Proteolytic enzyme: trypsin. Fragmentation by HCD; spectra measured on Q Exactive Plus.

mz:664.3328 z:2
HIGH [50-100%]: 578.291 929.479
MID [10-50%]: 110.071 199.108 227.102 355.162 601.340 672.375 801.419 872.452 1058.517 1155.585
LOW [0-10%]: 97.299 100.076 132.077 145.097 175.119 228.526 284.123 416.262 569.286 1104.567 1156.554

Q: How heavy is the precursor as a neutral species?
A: The neutral mass is 1326.651 Da, from (m/z − 1.00728) × 2.

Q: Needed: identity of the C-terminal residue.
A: Arginine, symbol R.

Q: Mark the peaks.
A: 145.097 = a2; 175.119 = y1; 199.108 = int(TP); 227.102 = int(PE); 284.123 = int(PEG); 355.162 = int(PEGA); 416.262 = y4; 569.286 = y12-H2O++; 578.291 = y12++; 601.340 = y6; 672.375 = y7; 801.419 = y8; 872.452 = y9; 929.479 = y10; 1058.517 = y11; 1155.585 = y12

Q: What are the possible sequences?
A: ATPEGAEAGQAGIR [0.99]

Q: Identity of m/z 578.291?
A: Peak m/z 578.291 -> y12++: the last 12 residues (PEGAEAGQAGIR), charge 2+.